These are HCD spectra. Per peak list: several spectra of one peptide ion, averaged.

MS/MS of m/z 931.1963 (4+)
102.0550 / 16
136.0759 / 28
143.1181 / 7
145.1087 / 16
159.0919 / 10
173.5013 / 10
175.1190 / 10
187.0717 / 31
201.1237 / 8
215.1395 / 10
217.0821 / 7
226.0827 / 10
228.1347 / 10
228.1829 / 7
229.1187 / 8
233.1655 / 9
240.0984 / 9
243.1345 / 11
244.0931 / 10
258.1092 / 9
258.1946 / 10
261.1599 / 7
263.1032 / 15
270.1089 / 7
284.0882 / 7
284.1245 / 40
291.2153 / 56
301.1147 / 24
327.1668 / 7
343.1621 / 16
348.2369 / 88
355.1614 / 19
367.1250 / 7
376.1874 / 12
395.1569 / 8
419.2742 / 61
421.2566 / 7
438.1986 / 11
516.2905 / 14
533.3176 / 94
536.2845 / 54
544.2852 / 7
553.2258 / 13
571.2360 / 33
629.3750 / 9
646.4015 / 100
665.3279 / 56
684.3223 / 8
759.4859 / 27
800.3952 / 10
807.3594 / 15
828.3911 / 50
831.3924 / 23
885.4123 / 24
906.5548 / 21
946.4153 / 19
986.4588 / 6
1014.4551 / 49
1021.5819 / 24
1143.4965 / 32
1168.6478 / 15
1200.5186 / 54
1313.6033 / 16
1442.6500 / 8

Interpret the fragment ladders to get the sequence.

The precursor sits at m/z 931.1963 with charge 4+, so the neutral mass is 3720.756 Da.

y series from the C-terminal end, starting value H2O + H+ (19.018):
y1 291.2153: +272.1975 = K(+144.10)
y2 348.2369: +57.0216 = G
y3 419.2742: +71.0373 = A
y4 533.3176: +114.0434 = N
y5 646.4015: +113.0839 = L/I
y6 759.4859: +113.0844 = L/I
y7 906.5548: +147.0689 = F
y8 1021.5819: +115.0271 = D
y9 1168.6478: +147.0659 = F
Whole peptide (MH+) minus the last y ion: 2553.12 = an open gap

b series, read from the N-terminus, beginning at a proton (1.007):
b1 258.1946: +257.1873 = L/I with the terminal +144.10
b2 421.2566: +163.0620 = Y
b3 536.2845: +115.0279 = D
b4 665.3279: +129.0434 = E
b5 828.3911: +163.0632 = Y
b6 885.4123: +57.0212 = G
b7 1014.4551: +129.0428 = E
b8 1143.4965: +129.0414 = E
b9 1200.5186: +57.0221 = G
b10 1313.6033: +113.0847 = L/I
b11 1442.6500: +129.0467 = E

The complement of y 1168.6478 lies 1111.47 from b 1442.6500: an open gap

Together the steps give [iTRAQ4plex]-LYDEYGEEGLE[1111.47]FDFLLNAGK[iTRAQ4plex], with each open stretch written as its mass. L is written for L/I.

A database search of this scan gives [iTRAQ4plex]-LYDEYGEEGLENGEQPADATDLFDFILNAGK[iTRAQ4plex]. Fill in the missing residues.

1111.47 = NGEQPADATDL (calculated 1111.478)
Whole peptide: calculated 3720.756 Da, measured 3720.756.

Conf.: secure
Fragment assignments: 646.4015 -> y5; 533.3176 -> y4; 348.2369 -> y2; 419.2742 -> y3; 291.2153 -> y1; 665.3279 -> b4; 1200.5186 -> b9; 536.2845 -> b3; 828.3911 -> b5; 1014.4551 -> b7; 284.1245 -> int. PAD; 571.2360 -> int. PADATD; 1143.4965 -> b8; 187.0717 -> int. GE; 136.0759 -> Y immonium; 759.4859 -> y6; 1021.5819 -> y8; 301.1147 -> int. ENG; 885.4123 -> b6; 906.5548 -> y7; 355.1614 -> int. EQP; 1313.6033 -> b10; 145.1087 -> tag ion; 102.0550 -> E immonium; 1168.6478 -> y9; 263.1032 -> int. FD; 516.2905 -> y4-NH3; 376.1874 -> int. DLF; 243.1345 -> int. LE; 800.3952 -> a5; 228.1347 -> int. LN; 244.0931 -> int. EN; 226.0827 -> int. EN-H2O; 215.1395 -> int. LE-CO; 258.1946 -> b1; 629.3750 -> y5-NH3; 258.1092 -> int. EQ; 240.0984 -> int. EQ-H2O; 233.1655 -> int. LF-CO; 201.1237 -> int. DL-CO; 1442.6500 -> b11; 229.1187 -> int. DL; 261.1599 -> int. LF; 421.2566 -> b2; 217.0821 -> int. TD; 986.4588 -> a7